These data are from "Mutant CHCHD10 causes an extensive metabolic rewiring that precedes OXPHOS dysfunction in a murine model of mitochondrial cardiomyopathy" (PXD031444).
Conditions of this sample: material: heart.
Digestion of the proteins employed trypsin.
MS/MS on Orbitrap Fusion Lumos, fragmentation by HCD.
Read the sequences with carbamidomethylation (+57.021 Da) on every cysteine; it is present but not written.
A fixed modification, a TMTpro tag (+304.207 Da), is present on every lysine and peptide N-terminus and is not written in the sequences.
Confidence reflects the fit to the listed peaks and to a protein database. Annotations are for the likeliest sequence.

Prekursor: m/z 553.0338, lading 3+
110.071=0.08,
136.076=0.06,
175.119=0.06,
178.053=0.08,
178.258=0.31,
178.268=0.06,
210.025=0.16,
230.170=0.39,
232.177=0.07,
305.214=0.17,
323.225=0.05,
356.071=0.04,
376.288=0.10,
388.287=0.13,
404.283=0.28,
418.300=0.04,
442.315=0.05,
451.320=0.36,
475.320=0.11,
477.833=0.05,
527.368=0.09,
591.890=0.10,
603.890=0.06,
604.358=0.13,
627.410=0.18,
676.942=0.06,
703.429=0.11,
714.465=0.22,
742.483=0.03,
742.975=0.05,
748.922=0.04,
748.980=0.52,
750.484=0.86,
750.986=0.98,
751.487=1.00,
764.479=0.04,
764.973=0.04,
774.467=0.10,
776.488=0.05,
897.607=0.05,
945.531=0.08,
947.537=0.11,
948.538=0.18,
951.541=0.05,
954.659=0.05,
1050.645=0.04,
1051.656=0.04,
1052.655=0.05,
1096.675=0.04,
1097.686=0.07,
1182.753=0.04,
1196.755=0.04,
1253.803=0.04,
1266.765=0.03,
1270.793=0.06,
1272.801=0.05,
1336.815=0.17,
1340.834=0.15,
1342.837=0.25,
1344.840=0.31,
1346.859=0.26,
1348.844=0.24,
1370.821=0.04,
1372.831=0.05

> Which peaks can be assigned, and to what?
- 305.214: whole tag
- 376.288: a1
- 404.283: b1
- 442.315: y2^2
- 451.320: y1
- 475.320: b2
- 477.833: y3^2
- 527.368: y4^2
- 591.890: y5^2
- 603.890: b6^2
- 604.358: b3
- 627.410: y6^2
- 703.429: b4
- 774.467: b5
- 954.659: y3
- 1253.803: y6

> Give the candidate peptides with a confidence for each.
- VAEVAKK (confident)